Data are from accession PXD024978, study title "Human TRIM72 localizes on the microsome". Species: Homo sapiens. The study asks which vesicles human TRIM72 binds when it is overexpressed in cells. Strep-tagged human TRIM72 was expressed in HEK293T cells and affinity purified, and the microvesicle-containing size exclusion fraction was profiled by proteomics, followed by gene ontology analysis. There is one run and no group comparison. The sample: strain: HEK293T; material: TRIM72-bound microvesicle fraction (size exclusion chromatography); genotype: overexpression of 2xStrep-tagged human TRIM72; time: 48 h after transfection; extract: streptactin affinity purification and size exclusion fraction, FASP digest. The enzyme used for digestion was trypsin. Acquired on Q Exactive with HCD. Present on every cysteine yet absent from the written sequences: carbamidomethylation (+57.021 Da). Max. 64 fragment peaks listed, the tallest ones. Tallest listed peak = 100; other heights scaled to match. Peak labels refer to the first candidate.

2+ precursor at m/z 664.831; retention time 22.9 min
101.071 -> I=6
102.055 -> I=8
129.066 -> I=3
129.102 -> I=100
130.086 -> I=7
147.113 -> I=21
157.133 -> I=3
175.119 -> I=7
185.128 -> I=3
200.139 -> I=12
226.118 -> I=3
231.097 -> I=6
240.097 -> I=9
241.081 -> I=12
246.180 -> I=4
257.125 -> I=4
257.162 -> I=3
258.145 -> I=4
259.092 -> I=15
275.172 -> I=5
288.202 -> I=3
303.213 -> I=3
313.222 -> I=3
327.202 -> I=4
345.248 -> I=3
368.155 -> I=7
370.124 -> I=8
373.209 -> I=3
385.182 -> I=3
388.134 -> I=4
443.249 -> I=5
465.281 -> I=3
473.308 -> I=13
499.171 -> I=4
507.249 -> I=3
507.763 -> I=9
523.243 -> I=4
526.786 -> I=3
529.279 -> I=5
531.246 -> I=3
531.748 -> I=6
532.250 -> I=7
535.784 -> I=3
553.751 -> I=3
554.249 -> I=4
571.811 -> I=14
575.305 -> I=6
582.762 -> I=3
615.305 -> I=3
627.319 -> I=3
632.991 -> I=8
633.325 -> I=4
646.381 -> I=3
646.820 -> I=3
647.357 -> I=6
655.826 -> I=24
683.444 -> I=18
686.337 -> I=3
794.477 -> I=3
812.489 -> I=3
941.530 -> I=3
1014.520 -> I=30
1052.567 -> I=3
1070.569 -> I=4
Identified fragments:
- y1 +K, 147.113
- y4 +PTK, 473.308
- y6 +PL, 683.444
- y7 +E, 812.489
- y8 +E, 941.530
- y9 +E, 1070.569
- y9++, 535.784
- b2 +EE, 259.092
- b3 +E, 388.134
- y1-H2O, 129.102
- y1-NH3, 130.086
- y7-H2O, 794.477
- y9-H2O, 1052.567
- y9-H2O++, 526.786
- b2-H2O, 241.081
- b3-H2O, 370.124
- b4-H2O, 499.171
- a1, 102.055
- a2, 231.097
- p-H2O++, 655.826
- int. PTK, 327.202
Peptide: EEEEEPLPTKK
Certainty: confident
Next best: none close
Mods: none; Molecular formula: C57H93N13O23; Monoisotopic mass: 1327.6507 Da; Bonds covered: 6 of 10; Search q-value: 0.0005